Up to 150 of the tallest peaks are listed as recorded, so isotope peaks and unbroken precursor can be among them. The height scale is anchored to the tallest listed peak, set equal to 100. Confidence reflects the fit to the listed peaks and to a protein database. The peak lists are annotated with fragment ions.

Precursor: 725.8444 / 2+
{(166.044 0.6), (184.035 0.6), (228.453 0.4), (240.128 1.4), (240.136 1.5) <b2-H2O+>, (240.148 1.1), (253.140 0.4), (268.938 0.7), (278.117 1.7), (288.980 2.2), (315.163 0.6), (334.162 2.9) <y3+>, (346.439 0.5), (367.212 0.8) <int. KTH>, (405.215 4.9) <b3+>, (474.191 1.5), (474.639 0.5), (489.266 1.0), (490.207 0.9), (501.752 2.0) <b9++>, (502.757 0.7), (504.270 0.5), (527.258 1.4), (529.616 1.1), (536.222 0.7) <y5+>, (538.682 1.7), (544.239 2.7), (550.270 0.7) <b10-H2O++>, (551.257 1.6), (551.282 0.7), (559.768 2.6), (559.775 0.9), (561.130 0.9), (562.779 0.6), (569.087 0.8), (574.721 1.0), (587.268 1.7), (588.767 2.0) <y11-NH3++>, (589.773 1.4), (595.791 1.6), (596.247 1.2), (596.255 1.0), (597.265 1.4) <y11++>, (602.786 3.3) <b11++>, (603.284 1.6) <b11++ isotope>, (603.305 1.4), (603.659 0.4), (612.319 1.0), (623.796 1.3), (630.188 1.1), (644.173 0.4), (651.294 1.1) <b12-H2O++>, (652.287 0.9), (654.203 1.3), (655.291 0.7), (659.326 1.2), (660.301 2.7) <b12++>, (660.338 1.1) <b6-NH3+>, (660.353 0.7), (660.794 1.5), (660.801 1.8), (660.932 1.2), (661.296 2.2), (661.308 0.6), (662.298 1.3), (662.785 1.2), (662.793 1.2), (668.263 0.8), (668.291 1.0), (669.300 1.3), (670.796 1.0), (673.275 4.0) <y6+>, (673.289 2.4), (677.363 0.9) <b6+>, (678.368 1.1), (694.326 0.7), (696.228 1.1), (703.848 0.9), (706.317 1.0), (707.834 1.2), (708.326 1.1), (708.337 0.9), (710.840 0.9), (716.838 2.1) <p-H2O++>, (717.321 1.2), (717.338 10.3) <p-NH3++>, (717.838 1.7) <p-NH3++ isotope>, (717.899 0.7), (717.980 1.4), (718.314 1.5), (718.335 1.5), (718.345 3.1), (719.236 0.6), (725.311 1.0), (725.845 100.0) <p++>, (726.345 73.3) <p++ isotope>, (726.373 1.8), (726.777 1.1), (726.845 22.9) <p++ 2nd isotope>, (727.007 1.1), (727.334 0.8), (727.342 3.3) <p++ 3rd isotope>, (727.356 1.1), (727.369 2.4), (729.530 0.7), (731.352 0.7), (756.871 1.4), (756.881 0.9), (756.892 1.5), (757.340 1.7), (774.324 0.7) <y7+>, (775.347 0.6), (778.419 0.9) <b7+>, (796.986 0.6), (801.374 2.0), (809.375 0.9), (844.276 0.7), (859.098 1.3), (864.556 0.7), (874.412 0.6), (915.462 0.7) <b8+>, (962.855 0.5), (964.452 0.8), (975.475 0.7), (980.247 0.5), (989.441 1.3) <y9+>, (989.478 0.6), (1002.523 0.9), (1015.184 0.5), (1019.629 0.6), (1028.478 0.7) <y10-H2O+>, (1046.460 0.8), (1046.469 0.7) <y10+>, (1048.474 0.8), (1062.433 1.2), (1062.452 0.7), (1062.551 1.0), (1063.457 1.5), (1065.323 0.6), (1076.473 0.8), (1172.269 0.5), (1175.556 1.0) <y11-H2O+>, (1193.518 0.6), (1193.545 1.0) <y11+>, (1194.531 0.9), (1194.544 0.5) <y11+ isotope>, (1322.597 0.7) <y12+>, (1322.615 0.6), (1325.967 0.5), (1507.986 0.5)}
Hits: {"KEFGSKTHSDSDI": "99%"}
Elemental formula: C61H95N17O24; Monoisotopic mass: 1449.6736 Da; Precursor mass error: +0.5 ppm; Explained intensity: 67%; Bond coverage: 11 of 12; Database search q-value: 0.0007; Residues whose order the peaks leave open: S5-K6

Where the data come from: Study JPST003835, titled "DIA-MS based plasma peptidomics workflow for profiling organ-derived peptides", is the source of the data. The origin of the sample is Mus musculus. Sample details: material: plasma; extract: endogenous peptide extract. The samples were not digested with a protease. Mass spectrometer used: timsTOF HT.